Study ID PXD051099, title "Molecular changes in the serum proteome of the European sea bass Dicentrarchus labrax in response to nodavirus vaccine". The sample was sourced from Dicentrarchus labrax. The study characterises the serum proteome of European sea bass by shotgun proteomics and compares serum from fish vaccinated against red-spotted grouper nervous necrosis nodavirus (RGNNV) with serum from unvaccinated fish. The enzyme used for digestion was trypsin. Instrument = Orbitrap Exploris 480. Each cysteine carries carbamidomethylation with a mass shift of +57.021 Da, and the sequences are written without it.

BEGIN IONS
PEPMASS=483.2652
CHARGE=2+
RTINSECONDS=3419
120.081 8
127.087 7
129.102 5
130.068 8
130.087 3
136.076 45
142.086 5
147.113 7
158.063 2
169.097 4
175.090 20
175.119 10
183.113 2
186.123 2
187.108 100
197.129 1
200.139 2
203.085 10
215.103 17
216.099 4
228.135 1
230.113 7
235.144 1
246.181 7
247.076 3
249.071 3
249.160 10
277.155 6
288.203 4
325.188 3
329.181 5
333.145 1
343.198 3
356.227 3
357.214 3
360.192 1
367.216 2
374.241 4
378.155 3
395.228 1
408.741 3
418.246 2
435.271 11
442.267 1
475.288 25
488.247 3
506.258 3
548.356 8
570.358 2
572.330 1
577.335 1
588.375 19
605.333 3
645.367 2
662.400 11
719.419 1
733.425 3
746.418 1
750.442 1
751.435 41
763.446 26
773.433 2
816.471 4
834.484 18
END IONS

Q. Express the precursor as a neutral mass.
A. 964.516 Da, calculated as (m/z − 1.00728) × 2.

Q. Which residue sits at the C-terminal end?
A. It is arginine (R).

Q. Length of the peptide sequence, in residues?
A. Peptide length = 8 residues.

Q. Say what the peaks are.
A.
120.081: imm F
175.090: a2
175.119: y1
203.085: b2
288.203: y2
329.181: int. TNL
374.241: int. LFI
408.741: y7-H2O^2+
418.246: y3-NH3
435.271: y3
548.356: y4
645.367: y5-NH3
662.400: y5
746.418: y6-NH3
763.446: y6
816.471: y7-H2O
834.484: y7

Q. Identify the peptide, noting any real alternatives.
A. MATNLFIR
ID confidence: 0.99
Also possible: none